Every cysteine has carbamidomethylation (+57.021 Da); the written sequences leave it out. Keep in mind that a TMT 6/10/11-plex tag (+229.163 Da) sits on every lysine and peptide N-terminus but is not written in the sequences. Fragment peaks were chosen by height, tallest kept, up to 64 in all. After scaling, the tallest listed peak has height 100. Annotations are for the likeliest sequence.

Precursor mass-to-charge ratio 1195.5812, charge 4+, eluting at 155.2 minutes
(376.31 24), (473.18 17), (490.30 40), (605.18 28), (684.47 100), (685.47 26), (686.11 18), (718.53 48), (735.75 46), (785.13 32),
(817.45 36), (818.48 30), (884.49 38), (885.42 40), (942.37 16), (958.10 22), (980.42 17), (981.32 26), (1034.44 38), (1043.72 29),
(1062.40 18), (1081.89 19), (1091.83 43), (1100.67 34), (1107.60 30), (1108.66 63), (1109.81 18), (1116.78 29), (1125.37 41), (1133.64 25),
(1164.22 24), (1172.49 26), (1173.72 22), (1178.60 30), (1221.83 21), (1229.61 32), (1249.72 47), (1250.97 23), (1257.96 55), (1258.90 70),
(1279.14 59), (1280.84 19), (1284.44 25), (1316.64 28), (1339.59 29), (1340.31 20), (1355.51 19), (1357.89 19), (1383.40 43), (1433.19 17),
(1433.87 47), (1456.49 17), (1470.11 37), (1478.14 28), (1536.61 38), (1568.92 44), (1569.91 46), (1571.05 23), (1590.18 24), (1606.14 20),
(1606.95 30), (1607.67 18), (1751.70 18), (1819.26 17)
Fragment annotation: 376.31 y1 +K, 490.30 y2 +N, 605.18 y3 +D, 718.53 y4 +I, 817.45 y5 +V, 980.42 y6 +Y, 1108.66 y7 +Q, 1221.83 y8 +I, 942.37 y15++, 1107.60 y18++ +GCN, 1172.49 y19++ +E, 1257.96 y21++ +GN, 1433.19 y24++ +TSY, 1606.14 y27++ +DCA, 684.47 b4, 884.49 b6 +SL, 1100.67 b8 +SE, 1568.92 b12, 958.10 b15++ +DCA, 1133.64 b18++ +TSY, 1478.14 b25++, 1751.70 b30++, 1339.59 y22++ or b10-NH3, 685.47 b4 isotope, 1109.81 y7 isotope, 1569.91 b12 isotope
Suggested sequence: NQLVSLSEQQLVDCATSYGNEGCNGGLM[+15.9949]TEGIQYVIDNK
P(correct): 99%
PTMs: oxidation on M28
Theoretical neutral mass: 4778.2879 Da
Cleavages seen: 19 of 38
From protein: Cysteine proteinase 3 (PAPYR_4422, A0ABQ8UKC4)
Residues: 149-187
Taxon: Paratrimastix pyriformis
Observed mass: 4778.296 Da

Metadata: The sample is from Paratrimastix pyriformis. Cleavage enzyme: trypsin. Acquisition: CID on Orbitrap Fusion. Fragment tolerance: 0.5 m/z.